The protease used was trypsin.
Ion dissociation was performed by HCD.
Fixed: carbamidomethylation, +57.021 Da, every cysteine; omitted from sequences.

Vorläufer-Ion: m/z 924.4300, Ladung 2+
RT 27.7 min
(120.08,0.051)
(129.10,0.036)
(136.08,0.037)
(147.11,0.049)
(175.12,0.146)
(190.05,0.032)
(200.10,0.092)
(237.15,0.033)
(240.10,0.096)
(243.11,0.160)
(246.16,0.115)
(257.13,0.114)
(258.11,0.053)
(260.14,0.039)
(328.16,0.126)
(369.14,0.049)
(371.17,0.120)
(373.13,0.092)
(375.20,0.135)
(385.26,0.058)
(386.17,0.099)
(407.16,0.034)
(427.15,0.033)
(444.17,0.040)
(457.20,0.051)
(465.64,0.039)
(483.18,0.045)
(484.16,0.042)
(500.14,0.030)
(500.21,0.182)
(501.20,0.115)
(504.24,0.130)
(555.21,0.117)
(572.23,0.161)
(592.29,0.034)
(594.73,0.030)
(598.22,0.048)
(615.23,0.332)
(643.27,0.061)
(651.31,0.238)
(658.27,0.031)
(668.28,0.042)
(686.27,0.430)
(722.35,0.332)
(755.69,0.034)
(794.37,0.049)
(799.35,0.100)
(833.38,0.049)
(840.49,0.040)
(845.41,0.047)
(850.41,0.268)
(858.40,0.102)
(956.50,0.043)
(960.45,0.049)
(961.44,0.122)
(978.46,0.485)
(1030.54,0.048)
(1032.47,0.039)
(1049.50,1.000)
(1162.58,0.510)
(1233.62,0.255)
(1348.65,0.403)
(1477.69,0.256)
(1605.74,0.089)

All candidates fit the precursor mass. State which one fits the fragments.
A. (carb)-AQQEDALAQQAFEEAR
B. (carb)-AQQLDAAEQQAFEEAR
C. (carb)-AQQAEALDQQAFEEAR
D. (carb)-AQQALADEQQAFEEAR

The peptide is (carb)-AQQEDALAQQAFEEAR (A).

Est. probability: 0.99
Peak identities: 120.08 imm(F), 175.12 y(1), 200.10 int AQ, 240.10 int QE-H2O, 243.11 b(2), 246.16 y(2), 257.13 int QQ, 258.11 int QE, 328.16 int AQQ, 371.17 b(3), 373.13 int QED, 375.20 y(3), 386.17 int QQE, 444.17 int QEDA, 483.18 b(4)-NH3, 500.21 b(4), 504.24 y(4), 598.22 b(5)-NH3, 615.23 b(5), 651.31 y(5), 686.27 b(6), 722.35 y(6), 794.37 y(14)-H2O++, 799.35 b(7), 833.38 y(7)-NH3, 850.41 y(7), 858.40 y(15)-H2O++, 960.45 y(8)-H2O, 961.44 y(8)-NH3, 978.46 y(8), 1032.47 y(9)-NH3, 1049.50 y(9), 1162.58 y(10), 1233.62 y(11), 1348.65 y(12), 1477.69 y(13), 1605.74 y(14)